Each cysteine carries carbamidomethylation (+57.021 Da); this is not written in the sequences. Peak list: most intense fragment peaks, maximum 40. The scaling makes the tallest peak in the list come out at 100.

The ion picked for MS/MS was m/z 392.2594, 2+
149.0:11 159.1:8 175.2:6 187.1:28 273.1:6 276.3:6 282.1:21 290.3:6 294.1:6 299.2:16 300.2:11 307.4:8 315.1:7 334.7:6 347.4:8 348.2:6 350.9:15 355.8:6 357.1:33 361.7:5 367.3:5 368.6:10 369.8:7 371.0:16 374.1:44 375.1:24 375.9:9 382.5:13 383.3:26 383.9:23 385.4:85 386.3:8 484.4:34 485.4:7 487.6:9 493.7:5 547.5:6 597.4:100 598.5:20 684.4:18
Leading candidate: VSLVPLR (confidence 0.99)
Mods: none
Theoretical neutral mass: 782.5014 Da
Mass error: +3.6 ppm
Share of listed intensity explained: 57%
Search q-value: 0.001
Protein: Leucine-rich repeat protein (LRRP) (Tb11.02.4230, Q385D2)
Neutral mass: 782.504 Da
Order taken from the database: P5-L6
Assignments:
a2 159.1
y1 175.2
b2 187.1
b3-H2O 282.1
y5^2 299.2
b3 300.2
y3-H2O 367.3
p-H2O^2 383.3
y3 385.4
y3 isotope 386.3
y4 484.4
y4 isotope 485.4
y5 597.4
y5 isotope 598.5
y6 684.4

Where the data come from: The sample derives from Trypanosoma brucei. Conditions of this sample: material: cell lysate; treatment: affinity pull-down with TbUMSBP2 bait; extract: high-salt eluate, SDS-PAGE gel band, tryptic digest. Enzyme: trypsin. Recorded with CID fragmentation (instrument: LTQ Orbitrap). Fragment masses are of low resolution, good to about 0.5 m/z.